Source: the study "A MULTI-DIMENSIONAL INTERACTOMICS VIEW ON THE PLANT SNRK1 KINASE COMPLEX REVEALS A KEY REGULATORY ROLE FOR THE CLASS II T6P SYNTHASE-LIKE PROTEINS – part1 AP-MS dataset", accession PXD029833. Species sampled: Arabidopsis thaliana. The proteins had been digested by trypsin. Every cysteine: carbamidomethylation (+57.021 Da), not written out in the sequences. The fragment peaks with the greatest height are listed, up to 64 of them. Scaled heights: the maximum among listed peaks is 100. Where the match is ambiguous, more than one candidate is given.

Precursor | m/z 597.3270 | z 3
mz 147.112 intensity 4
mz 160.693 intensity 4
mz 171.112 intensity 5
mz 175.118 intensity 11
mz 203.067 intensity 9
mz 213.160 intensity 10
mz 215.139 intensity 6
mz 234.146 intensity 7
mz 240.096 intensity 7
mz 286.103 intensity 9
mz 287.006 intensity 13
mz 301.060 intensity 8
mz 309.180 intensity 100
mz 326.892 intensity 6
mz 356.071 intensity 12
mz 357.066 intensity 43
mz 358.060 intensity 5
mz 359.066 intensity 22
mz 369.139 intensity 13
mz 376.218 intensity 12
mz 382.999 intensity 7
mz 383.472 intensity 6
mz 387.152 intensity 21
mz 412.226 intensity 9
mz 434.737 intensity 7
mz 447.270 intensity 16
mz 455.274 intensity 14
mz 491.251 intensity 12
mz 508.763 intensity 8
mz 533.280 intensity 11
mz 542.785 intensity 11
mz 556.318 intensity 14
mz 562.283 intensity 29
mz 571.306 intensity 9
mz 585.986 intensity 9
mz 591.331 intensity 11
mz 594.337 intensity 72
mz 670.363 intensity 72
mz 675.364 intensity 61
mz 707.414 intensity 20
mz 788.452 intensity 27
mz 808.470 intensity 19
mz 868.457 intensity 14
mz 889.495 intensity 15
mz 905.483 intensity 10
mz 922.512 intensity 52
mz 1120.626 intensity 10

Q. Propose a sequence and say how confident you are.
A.
* RQAVTNPTNTIFGSKR, probability 99%

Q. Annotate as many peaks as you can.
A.
ion	m/z
b6	670.363
y5	594.337
y8	922.512
y6	707.414
y7	808.470
y4	447.270
b8	868.457
b5	556.318
b4	455.274
precursor-H2O(3+)	591.331
b10-H2O(2+)	533.280
y1	175.118
y10	1120.626
y8-NH3	905.483
b8(2+)	434.737
internal TI	215.139
internal AV	171.112

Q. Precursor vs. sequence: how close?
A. The m/z should be 597.3271 in theory, so the error is -0.2 ppm.

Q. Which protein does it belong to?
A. Heat shock 70 kDa protein 9, mitochondrial (HSP70-9, Q8GUM2), residues 106 to 121 (not unique: other genes encoding it, 1).